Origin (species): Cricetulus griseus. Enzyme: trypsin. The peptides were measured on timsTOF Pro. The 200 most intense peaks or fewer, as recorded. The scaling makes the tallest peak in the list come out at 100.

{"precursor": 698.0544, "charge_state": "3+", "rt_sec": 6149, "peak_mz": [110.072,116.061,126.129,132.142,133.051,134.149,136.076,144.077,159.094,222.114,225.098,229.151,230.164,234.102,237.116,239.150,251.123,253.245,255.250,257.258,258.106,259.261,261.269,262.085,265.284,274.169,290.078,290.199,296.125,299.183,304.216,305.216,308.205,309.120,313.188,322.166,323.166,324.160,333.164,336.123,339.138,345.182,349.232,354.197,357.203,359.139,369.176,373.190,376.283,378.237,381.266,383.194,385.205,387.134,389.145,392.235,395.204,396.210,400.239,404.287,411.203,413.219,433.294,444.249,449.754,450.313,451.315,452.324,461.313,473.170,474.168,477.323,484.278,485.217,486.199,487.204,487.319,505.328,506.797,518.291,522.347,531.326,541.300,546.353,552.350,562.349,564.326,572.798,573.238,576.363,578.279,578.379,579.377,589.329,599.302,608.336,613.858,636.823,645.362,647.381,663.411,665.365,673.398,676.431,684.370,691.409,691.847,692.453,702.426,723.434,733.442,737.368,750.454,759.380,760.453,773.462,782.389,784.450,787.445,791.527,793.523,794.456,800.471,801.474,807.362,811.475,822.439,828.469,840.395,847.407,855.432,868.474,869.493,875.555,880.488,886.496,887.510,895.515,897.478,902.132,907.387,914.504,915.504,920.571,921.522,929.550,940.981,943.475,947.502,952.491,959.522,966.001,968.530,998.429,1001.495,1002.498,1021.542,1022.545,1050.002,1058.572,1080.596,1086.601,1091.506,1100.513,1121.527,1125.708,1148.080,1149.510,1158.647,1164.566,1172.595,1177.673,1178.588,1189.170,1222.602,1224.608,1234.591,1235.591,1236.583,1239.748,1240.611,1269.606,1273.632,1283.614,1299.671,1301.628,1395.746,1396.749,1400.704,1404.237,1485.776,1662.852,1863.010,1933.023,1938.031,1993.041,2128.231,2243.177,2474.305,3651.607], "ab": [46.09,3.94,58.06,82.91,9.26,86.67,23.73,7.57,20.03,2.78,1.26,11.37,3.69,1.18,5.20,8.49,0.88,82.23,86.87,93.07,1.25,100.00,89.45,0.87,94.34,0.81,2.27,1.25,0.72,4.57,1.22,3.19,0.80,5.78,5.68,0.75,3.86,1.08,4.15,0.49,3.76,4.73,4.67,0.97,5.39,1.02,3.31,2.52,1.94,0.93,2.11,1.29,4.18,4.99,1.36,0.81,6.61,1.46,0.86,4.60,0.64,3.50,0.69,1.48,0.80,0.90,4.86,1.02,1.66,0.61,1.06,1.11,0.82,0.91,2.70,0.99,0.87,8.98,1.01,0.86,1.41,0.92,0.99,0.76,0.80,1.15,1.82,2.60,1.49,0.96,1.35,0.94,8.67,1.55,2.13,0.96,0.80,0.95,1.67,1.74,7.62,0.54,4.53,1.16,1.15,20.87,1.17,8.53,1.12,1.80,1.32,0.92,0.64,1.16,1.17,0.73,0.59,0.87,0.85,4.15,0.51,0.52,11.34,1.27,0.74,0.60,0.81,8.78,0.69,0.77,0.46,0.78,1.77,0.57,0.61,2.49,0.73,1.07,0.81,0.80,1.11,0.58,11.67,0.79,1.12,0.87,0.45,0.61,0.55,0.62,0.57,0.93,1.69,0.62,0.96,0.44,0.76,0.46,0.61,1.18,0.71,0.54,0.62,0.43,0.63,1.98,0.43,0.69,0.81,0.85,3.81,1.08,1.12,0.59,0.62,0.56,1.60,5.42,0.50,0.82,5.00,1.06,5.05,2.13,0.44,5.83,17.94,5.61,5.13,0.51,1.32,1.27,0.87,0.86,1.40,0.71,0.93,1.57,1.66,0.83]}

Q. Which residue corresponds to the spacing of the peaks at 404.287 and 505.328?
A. Here the gap is 101.041, a match for threonine (T) with its residue mass of 101.048.

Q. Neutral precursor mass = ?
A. Applying (m/z − 1.00728) × 3 yields 2091.141 Da.

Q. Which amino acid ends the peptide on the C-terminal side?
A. K = lysine.

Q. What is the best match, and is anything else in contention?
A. (+304.21)-VTWHSPC(+57.02)EVLQK(+304.21) - almost certain

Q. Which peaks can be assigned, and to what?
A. {"451.315": "y1", "579.377": "y2", "692.453": "y3", "791.527": "y4", "920.571": "y5", "1080.596": "y6", "1177.673": "y7", "589.329": "y7^2", "404.287": "b1", "505.328": "b2", "691.409": "b3", "828.469": "b4", "915.504": "b5", "1172.595": "b7", "1301.628": "b8", "1400.704": "b9", "562.349": "y2-17", "487.319": "b2-18", "673.398": "b3-18", "897.478": "b5-18", "1283.614": "b8-18", "691.847": "b9-18^2", "376.283": "a1", "663.411": "a3", "800.471": "a4", "887.510": "a5", "1273.632": "a8", "110.072": "imm(H)", "159.094": "imm(W)", "305.216": "whole tag", "126.129": "reporter ion", "132.142": "reporter ion", "134.149": "reporter ion", "801.474": "a4 M+1"}

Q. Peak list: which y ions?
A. y1, y2, y3, y4, y5, y6 and y7.